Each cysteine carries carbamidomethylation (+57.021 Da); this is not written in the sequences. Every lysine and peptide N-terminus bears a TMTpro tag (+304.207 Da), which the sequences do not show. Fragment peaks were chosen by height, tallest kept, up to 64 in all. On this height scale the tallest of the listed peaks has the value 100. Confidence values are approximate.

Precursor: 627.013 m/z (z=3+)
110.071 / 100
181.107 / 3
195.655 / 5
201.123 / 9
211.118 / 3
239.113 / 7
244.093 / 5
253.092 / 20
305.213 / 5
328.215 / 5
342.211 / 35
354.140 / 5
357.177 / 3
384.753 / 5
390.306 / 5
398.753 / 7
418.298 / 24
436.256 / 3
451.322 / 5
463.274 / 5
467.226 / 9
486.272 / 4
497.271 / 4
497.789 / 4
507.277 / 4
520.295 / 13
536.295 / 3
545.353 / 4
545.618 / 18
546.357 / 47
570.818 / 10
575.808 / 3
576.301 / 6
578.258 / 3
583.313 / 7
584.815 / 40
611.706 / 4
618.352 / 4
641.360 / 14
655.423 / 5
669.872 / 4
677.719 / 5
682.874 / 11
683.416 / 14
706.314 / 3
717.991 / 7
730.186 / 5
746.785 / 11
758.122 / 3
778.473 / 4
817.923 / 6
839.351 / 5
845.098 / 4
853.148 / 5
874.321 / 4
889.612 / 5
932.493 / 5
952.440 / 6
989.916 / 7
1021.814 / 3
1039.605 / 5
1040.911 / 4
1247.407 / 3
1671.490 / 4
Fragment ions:
110.071  imm. H
211.118  TH-CO internal
239.113  TH internal
244.093  EN internal
253.092  HD internal
305.213  intact tag
342.211  b3++
354.140  THD internal
357.177  LEN internal
390.306  a1+
398.753  b4++
418.298  b1+
463.274  b5++
467.226  LTHD internal
497.271  y4+
520.295  b6++
546.357  b2+
575.808  b7-H2O++
576.301  b7-NH3++
584.815  b7++
641.360  b8++
655.423  a3+
682.874  b9-H2O++
683.416  b3+
817.923  b11++
Sequence: LQHLENELTHDII
Match probability: 99%
Alternatives: none
Calculated monoisotopic mass: 1878.0172 Da | Bonds covered: 10 of 12 | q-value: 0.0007 | Source protein: Alpha-1-antitrypsin (SERPINA1, P01009) | Protein's organism: Homo sapiens | Observed mass: 1878.017 Da | Order not fixed by the main ion series: H10-D11

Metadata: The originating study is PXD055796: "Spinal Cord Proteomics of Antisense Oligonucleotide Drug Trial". Organism(s): Homo sapiens. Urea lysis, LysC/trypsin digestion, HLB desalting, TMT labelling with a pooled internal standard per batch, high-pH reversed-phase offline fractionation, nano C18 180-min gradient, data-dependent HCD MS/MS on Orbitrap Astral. Conditions of this sample: run type: fraction series; material: spinal cord tissue; extract: high-pH reversed-phase peptide fraction; fraction: 62. The digesting enzyme was trypsin. Fragmentation: HCD; instrument: Orbitrap Astral.